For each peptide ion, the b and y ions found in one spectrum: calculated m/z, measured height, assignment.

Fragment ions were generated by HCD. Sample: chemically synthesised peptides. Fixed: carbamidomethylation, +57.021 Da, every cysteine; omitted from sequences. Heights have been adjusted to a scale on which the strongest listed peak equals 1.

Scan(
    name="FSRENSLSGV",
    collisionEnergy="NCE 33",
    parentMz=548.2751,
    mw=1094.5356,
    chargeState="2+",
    peaks={118.086: (0.60, "y1"), 175.108: (1.00, "y2"), 235.108: (0.13, "b2"), 262.140: (0.50, "y3"), 361.167: (0.07, "b6 2+"), 375.224: (0.04, "y4"), 391.209: (0.05, "b3"), 461.225: (0.12, "b8 2+"), 489.736: (0.05, "b9 2+"), 520.251: (0.05, "b4"), 634.294: (0.15, "b5"), 721.326: (0.90, "b6"), 834.410: (0.96, "b7"), 921.442: (0.71, "b8"), 948.474: (0.12, "y9"), 978.464: (0.53, "b9")}
)

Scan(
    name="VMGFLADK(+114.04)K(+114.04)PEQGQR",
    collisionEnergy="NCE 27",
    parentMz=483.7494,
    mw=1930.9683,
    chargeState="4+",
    peaks={175.119: (0.08, "y1"), 231.116: (0.18, "b2"), 288.138: (0.06, "b3"), 303.178: (0.02, "y2"), 357.680: (0.42, "y6 2+"), 360.199: (0.29, "y3"), 435.206: (0.07, "b4"), 438.557: (0.02, "y9 3+"), 439.232: (0.02, "b10 3+"), 478.749: (0.15, "y7 2+"), 488.258: (0.28, "y4"), 499.930: (0.12, "y11 3+"), 548.290: (0.07, "b5"), 548.953: (0.08, "y12 3+"), 567.960: (0.07, "y13 3+"), 599.818: (0.23, "y8 2+"), 611.641: (0.09, "y14 3+"), 617.300: (0.13, "y5"), 657.331: (0.45, "y9 2+"), 658.345: (0.10, "b10 2+"), 692.850: (0.94, "y10 2+"), 714.353: (1.00, "y6"), 749.392: (0.56, "y11 2+"), 822.926: (0.11, "y12 2+"), 851.437: (0.23, "y13 2+"), 956.491: (0.10, "y7")}
)

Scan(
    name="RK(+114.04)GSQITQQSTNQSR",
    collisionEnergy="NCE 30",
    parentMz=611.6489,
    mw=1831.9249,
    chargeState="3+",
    peaks={175.119: (0.04, "y1"), 262.151: (0.09, "y2"), 336.183: (0.15, "b5 2+"), 390.210: (0.07, "y3"), 392.725: (0.23, "b6 2+"), 399.246: (0.03, "b2"), 410.699: (0.03, "y7 2+"), 443.249: (0.37, "b7 2+"), 456.268: (0.01, "b3"), 474.728: (0.04, "y8 2+"), 504.252: (0.18, "y4"), 507.278: (0.19, "b8 2+"), 525.252: (0.05, "y9 2+"), 543.300: (0.04, "b4"), 571.307: (0.20, "b9 2+"), 605.300: (0.32, "y5"), 614.823: (0.07, "b10 2+"), 671.358: (0.54, "b5"), 692.332: (1.00, "y6"), 784.442: (0.59, "b6"), 786.398: (0.02, "b13 2+"), 820.391: (0.93, "y7"), 885.490: (0.31, "b7"), 948.449: (0.51, "y8"), 1013.549: (0.16, "b8"), 1049.497: (0.32, "y9"), 1141.607: (0.02, "b9"), 1162.581: (0.02, "y10")}
)

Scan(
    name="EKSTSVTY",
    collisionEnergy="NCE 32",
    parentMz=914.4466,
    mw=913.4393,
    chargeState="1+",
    peaks={258.145: (0.45, "b2"), 283.129: (0.62, "y2"), 345.177: (1.00, "b3"), 446.225: (0.33, "b4"), 533.257: (0.32, "b5"), 632.325: (0.58, "b6"), 733.373: (0.23, "b7")}
)

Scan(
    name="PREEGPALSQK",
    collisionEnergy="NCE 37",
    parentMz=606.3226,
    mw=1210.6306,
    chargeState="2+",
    peaks={147.113: (0.44, "y1"), 254.161: (0.16, "b2"), 275.171: (0.13, "y2"), 285.138: (0.02, "b5 2+"), 333.664: (0.20, "b6 2+"), 362.203: (0.43, "y3"), 369.182: (0.24, "b7 2+"), 383.204: (0.06, "b3"), 425.725: (0.07, "b8 2+"), 469.241: (0.08, "b9 2+"), 475.287: (0.09, "y4"), 512.246: (0.27, "b4"), 533.270: (0.01, "b10 2+"), 546.325: (0.02, "y5"), 557.796: (0.02, "y10 2+"), 569.268: (0.26, "b5"), 643.377: (0.03, "y6"), 666.321: (0.04, "b6"), 700.399: (0.06, "y7"), 737.358: (1.00, "b7"), 829.441: (0.02, "y8"), 850.442: (0.49, "b8"), 937.474: (0.25, "b9"), 958.484: (0.03, "y9"), 1065.532: (0.15, "b10")}
)

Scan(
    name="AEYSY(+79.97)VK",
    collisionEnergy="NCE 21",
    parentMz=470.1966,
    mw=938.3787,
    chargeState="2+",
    peaks={201.087: (0.47, "b2"), 246.181: (0.02, "y2"), 364.150: (0.04, "b3"), 370.157: (0.15, "y5 2+"), 434.678: (0.03, "y6 2+"), 489.211: (0.05, "y3"), 576.243: (0.23, "y4"), 739.306: (1.00, "y5"), 868.349: (0.02, "y6")}
)

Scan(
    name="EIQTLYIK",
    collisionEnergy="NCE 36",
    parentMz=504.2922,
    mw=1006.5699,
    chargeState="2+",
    peaks={147.113: (1.00, "y1"), 243.134: (0.10, "b2"), 260.197: (0.98, "y2"), 268.676: (0.02, "y4 2+"), 371.193: (0.03, "b3"), 423.260: (0.95, "y3"), 472.240: (0.02, "b4"), 536.344: (0.35, "y4"), 637.392: (0.57, "y5"), 765.451: (0.32, "y6")}
)

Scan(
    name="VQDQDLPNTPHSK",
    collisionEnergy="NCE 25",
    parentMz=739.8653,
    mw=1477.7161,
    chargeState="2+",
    peaks={147.113: (0.02, "y1"), 228.134: (0.32, "b2"), 234.145: (0.06, "y2"), 343.161: (0.12, "b3"), 371.204: (0.02, "y3"), 468.257: (0.29, "y4"), 471.220: (0.06, "b4"), 568.788: (0.03, "y10 2+"), 569.304: (0.05, "y5"), 586.247: (0.16, "b5"), 626.302: (0.13, "y11 2+"), 683.347: (0.03, "y6"), 690.331: (0.11, "y12 2+"), 699.331: (0.22, "b6"), 780.400: (1.00, "y7"), 893.484: (0.21, "y8"), 1008.511: (0.16, "y9"), 1011.474: (0.08, "b9"), 1136.569: (0.10, "y10"), 1245.586: (0.03, "b11"), 1251.596: (0.50, "y11"), 1332.618: (0.02, "b12")}
)

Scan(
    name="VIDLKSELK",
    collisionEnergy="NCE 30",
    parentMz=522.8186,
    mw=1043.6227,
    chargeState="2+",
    peaks={147.113: (0.12, "y1"), 213.160: (0.21, "b2"), 260.197: (0.21, "y2"), 328.187: (0.20, "b3"), 359.229: (0.07, "y6 2+"), 416.742: (0.23, "y7 2+"), 441.271: (0.02, "b4"), 473.284: (0.35, "y8 2+"), 476.271: (0.15, "y4"), 604.366: (0.14, "y5"), 717.451: (0.18, "y6"), 785.440: (0.06, "b7"), 832.477: (1.00, "y7"), 898.524: (0.03, "b8"), 945.562: (0.13, "y8")}
)

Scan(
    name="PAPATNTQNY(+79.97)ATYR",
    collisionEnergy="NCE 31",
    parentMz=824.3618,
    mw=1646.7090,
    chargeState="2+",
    peaks={169.097: (0.24, "b2"), 175.119: (0.06, "y1"), 266.150: (0.03, "b3"), 337.187: (0.06, "b4"), 338.182: (0.05, "y2"), 438.235: (0.02, "b5"), 439.230: (0.06, "y3"), 510.267: (0.05, "y4"), 548.727: (0.03, "y8 2+"), 552.278: (0.01, "b6"), 605.748: (0.01, "y9 2+"), 656.272: (0.06, "y10 2+"), 740.317: (1.00, "y12 2+"), 753.297: (0.08, "y5"), 775.835: (0.14, "y13 2+"), 867.340: (0.16, "y6"), 995.398: (0.04, "y7"), 1096.446: (0.21, "y8"), 1210.489: (0.18, "y9"), 1311.536: (0.21, "y10"), 1382.574: (0.08, "y11"), 1479.626: (0.13, "y12"), 1550.664: (0.01, "y13")}
)

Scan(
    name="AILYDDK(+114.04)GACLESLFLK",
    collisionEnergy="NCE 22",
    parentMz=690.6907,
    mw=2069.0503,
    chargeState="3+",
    peaks={147.113: (0.02, "y1"), 185.128: (0.31, "b2"), 260.197: (0.02, "y2"), 298.213: (0.13, "b3"), 407.265: (0.02, "y3"), 461.276: (0.02, "b4"), 505.273: (0.04, "y8 2+"), 540.792: (0.01, "y9 2+"), 569.302: (0.02, "y10 2+"), 607.381: (0.05, "y5"), 611.282: (0.02, "b10 2+"), 690.371: (0.27, "y11 2+"), 732.345: (0.01, "b12 2+"), 736.424: (0.10, "y6"), 747.885: (0.05, "y12 2+"), 805.398: (0.22, "y13 2+"), 849.508: (0.08, "y7"), 886.930: (0.58, "y14 2+"), 943.472: (1.00, "y15 2+"), 1009.539: (0.06, "y8"), 1061.526: (0.03, "b9"), 1080.576: (0.02, "y9"), 1137.597: (0.04, "y10"), 1221.557: (0.01, "b10")}
)

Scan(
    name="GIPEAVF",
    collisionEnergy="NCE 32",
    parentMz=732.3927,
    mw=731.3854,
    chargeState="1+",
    peaks={166.086: (0.13, "y1"), 171.113: (0.12, "b2"), 265.155: (0.09, "y2"), 268.166: (0.11, "b3"), 397.208: (1.00, "b4"), 468.245: (0.87, "b5"), 562.287: (0.35, "y5"), 567.314: (0.56, "b6")}
)